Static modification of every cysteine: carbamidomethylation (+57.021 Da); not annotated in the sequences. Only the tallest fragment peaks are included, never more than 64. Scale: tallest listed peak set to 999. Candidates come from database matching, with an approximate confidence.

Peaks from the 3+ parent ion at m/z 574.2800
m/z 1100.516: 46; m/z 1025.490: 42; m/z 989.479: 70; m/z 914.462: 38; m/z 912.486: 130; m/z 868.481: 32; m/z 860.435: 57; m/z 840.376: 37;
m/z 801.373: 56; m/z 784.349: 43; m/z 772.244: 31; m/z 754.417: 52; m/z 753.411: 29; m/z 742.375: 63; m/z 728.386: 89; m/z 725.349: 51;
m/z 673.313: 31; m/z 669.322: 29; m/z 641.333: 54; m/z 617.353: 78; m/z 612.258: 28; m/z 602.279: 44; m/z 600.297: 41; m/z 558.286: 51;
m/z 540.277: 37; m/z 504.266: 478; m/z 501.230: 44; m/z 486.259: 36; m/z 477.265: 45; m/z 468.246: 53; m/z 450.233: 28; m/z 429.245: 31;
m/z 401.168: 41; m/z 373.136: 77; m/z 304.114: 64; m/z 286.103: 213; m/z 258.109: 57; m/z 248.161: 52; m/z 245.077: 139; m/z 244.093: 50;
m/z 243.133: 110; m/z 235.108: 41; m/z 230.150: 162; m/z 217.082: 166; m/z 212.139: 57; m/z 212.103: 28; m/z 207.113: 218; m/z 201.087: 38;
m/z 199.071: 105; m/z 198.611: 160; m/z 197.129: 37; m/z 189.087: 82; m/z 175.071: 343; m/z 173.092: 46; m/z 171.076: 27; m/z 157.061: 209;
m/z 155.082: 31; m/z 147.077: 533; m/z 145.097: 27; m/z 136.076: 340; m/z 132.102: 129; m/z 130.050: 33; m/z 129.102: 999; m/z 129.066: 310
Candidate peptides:
1) SSEATKQEDQIKDEL (0.99)
Formula: C70H117N19O31 | Cleavages seen: 7 of 14 | Order not shown by the fragments: A4-Q7, D9-Q10, K12-E14
Peak labels: 132.102 y1, 147.077 a2, 157.061 b2-H2O, 175.071 b2, 243.133 y2-H2O, 286.103 b3-H2O, 304.114 b3, 373.136 int QED, 429.245 int ATKQ, 486.259 y4-H2O, 501.230 int KQED, 504.266 y4, 617.353 y5, 728.386 y6-NH3, 860.435 y7, 989.479 y8, 1100.516 y9-NH3

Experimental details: Sample species: Schistosoma mansoni. Conditions of this sample: material: esophageal fragment; time: adult, 45 days after mouse infection. Digestion: trypsin.